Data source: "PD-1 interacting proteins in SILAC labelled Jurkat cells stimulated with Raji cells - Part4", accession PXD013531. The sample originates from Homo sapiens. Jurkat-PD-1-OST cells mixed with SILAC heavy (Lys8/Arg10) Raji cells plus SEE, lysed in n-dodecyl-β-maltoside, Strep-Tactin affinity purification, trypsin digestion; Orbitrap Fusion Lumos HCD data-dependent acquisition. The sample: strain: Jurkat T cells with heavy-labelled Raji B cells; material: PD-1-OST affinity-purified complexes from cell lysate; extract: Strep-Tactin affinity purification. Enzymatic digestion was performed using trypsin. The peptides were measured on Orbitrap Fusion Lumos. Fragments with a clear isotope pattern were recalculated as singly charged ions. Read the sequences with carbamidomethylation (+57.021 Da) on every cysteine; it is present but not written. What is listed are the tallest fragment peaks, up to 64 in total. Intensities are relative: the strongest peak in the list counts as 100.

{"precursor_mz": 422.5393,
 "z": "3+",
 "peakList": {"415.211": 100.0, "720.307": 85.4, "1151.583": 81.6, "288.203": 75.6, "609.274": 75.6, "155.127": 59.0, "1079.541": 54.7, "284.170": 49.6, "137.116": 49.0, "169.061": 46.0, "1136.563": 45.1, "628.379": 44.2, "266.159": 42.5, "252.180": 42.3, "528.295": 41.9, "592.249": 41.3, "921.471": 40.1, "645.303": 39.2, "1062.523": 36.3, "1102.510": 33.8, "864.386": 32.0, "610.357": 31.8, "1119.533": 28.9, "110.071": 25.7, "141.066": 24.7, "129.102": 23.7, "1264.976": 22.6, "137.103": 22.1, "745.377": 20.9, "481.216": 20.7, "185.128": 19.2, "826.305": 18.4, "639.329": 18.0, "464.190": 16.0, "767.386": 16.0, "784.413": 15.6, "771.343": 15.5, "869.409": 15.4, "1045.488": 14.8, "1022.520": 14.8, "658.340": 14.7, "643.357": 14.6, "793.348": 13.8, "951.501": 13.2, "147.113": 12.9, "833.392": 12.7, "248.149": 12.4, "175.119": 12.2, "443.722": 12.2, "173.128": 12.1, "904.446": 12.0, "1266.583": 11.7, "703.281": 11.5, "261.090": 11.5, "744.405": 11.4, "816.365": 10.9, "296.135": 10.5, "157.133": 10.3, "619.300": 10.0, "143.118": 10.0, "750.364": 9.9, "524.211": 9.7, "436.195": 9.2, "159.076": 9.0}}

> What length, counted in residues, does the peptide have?
It has 11 residues.

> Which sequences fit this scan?
EGGTHQQLMEK(+8.01)
P(correct): 99%

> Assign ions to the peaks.
y3 = 415.211, b7-H2O = 720.307, y1 = 155.127, y9 = 1079.541, y2 = 284.170, y1-H2O = 137.116, b2-H2O = 169.061, y10 = 1136.563, y2-H2O = 266.159, y4 = 528.295, b6-H2O = 592.249, y7 = 921.471, y9-NH3 = 1062.523, y10-NH3 = 1119.533, immonium H = 110.071, y5-NH3 = 639.329, b5-H2O = 464.190, y6-NH3 = 767.386, y6 = 784.413, y8 = 1022.520, b8-H2O = 833.392, y7-NH3 = 904.446, ME internal = 261.090, GTH internal = 296.135, a2 = 159.076